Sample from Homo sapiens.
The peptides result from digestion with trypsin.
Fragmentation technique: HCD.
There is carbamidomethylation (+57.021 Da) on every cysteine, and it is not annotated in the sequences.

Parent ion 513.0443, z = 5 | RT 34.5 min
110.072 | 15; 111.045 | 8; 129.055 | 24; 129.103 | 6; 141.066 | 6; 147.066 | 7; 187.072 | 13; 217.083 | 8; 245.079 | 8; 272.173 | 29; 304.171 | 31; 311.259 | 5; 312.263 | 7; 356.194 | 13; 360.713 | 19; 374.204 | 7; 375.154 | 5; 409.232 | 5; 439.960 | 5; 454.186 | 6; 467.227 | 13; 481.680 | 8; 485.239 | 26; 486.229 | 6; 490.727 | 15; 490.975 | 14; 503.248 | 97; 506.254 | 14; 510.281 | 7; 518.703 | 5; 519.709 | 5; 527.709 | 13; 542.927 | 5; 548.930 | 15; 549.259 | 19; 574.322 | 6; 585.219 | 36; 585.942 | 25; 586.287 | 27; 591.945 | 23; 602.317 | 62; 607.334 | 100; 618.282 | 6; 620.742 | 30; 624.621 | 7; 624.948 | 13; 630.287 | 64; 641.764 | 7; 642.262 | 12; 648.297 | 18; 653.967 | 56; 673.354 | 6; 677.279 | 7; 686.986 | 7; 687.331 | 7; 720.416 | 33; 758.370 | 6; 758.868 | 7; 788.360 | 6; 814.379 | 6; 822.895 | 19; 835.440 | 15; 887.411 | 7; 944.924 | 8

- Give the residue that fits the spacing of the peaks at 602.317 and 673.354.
  Delta = 71.037; match: alanine (A) (residue mass 71.037).

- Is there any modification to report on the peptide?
  No, none.

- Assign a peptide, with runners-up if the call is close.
  KSGTEVADEEEEREHDLPTHPR
Match probability: 99%
Next best: none

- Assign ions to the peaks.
  607.33 [y5]; 503.25 [b5]; 630.29 [y15 3+]; 602.32 [b6]; 653.97 [y16 3+]; 720.42 [y6]; 304.17 [y5 2+]; 272.17 [y2]; 485.24 [b5-H2O]; 591.95 [y14 3+]; 360.71 [y6 2+]; 822.90 [y13 2+]; 548.93 [y13 3+]; 110.07 [immonium H]; 835.44 [y7]; 187.07 [internal AD]; 356.19 [b4-H2O]; 245.08 [internal DE]; 217.08 [internal DE-CO]; 944.92 [y15 2+]; 374.20 [b4]; 887.41 [y14 2+]; 758.87 [y12 2+ isotope]; 510.28 [y4]; 686.99 [y17 3+]; 574.32 [a6]; 814.38 [y13-NH3 2+]; 758.37 [y12 2+]; 673.35 [b7]; 409.23 [y3]; 375.15 [internal SGTE]